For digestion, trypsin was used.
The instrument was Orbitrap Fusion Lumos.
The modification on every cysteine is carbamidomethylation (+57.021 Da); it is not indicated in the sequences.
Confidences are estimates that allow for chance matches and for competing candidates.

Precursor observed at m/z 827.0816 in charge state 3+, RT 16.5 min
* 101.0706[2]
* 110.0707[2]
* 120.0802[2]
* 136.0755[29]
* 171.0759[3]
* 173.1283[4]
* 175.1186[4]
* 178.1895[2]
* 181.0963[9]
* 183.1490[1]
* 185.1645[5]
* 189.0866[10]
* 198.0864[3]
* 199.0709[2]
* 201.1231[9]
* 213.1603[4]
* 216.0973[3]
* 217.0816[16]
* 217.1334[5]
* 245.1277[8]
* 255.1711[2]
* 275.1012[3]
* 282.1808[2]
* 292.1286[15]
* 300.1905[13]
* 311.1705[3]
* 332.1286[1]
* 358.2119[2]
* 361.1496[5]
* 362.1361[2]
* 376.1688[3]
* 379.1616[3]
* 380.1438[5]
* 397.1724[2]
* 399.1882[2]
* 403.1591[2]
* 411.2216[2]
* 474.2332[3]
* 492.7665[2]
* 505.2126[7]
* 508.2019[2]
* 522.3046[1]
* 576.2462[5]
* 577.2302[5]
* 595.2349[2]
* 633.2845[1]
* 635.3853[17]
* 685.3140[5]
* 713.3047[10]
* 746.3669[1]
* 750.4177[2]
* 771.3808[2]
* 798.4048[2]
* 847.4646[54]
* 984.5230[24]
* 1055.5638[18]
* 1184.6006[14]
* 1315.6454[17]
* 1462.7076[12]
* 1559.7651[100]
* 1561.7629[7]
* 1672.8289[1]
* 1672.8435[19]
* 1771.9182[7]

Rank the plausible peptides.
SEYQSIVLPFMEAHPDLFSLR
Reliability: high

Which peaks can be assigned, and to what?
101.0706	immonium Q
110.0707	immonium H
120.0802	immonium F
136.0755	immonium Y
173.1283	internal SI-CO
175.1186	y1+
185.1645	internal IV-CO
189.0866	a2+
198.0864	internal QS-H2O
199.0709	b2-H2O+
201.1231	internal SI
213.1603	internal IV
216.0973	internal QS
217.0816	b2+
217.1334	internal PF-CO
245.1277	internal PF
282.1808	internal SIV-H2O
292.1286	internal YQ
300.1905	internal SIV
332.1286	internal MEA
358.2119	y3-NH3+
361.1496	internal YQS-H2O
362.1361	b3-H2O+
376.1688	internal PFM
379.1616	internal YQS
380.1438	b3+
492.7665	y8++
505.2126	internal PFME
508.2019	b4+
522.3046	y4+
576.2462	internal PFMEA
577.2302	b5-H2O+
595.2349	b5+
635.3853	y5+
713.3047	internal PFMEAH
750.4177	y6+
771.3808	y13-H2O++
847.4646	y7+
984.5230	y8+
1055.5638	y9+
1184.6006	y10+
1315.6454	y11+
1462.7076	y12+
1559.7651	y13+
1672.8435	y14+
1771.9182	y15+

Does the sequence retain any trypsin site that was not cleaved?
None present.

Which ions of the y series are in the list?
y1, y4, y5, y6, y7, y8, y9, y10, y11, y12, y13, y14 and y15.

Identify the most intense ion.
Ion y13+ is the peak at m/z 1559.7651: the last 13 residues (PFMEAHPDLFSLR), charge 1+.